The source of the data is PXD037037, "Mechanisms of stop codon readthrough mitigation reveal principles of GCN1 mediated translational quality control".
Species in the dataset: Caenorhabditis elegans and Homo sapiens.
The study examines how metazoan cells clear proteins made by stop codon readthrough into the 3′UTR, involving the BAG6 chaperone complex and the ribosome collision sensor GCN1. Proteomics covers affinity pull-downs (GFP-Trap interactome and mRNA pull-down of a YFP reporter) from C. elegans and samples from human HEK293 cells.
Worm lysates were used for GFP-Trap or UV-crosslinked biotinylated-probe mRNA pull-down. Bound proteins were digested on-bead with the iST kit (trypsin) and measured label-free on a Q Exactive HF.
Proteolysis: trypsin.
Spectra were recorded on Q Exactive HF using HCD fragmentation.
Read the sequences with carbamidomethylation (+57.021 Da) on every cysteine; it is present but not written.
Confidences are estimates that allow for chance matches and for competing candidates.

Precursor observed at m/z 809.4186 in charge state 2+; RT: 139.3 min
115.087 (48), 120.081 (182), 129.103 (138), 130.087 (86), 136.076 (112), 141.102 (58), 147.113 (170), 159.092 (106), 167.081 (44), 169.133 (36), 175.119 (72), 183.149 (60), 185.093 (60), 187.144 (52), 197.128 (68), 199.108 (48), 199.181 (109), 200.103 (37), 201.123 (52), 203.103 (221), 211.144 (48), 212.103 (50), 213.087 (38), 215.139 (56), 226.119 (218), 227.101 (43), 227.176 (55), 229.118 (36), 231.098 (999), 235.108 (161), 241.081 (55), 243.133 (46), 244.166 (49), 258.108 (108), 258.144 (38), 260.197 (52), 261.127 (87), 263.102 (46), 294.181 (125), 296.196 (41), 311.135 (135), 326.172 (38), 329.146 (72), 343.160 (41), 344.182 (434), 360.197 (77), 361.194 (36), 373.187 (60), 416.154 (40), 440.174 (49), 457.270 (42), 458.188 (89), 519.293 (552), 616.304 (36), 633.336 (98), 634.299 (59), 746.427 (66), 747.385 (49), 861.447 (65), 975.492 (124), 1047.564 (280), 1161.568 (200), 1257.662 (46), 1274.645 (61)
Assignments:
F immonium: 120.08
y1-H2O: 129.10
y1-NH3: 130.09
y1: 147.11
W immonium: 159.09
int II-CO: 199.18
int DL-CO: 201.12
a2: 203.10
int NP: 212.10
b2-H2O: 213.09
int EI-CO: 215.14
int PQ: 226.12
int II: 227.18
int DL: 229.12
b2: 231.10
int EI: 243.13
y2: 294.18
b3-H2O: 326.17
int NDL: 343.16
b3: 344.18
int PQF: 373.19
int WND: 416.15
b4: 457.27
y4: 519.29
y5-NH3: 616.30
y5: 633.34
y6: 746.43
y7: 861.45
y8: 975.49
y9: 1161.57
y10: 1274.65
First choice: TEIIWNDLNPQFK, 99%
Modifications: none
Formula: C75H112N18O22
Precursor mass error: +1.7 ppm
Intensity explained: 66%
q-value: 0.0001
Protein: Nicotinic receptor-associated protein 1 (gem-4, Q22422)
Location: 73-85
Measured neutral mass: 1616.823 Da
Stretches of unproven order: T1-E2, P10-Q11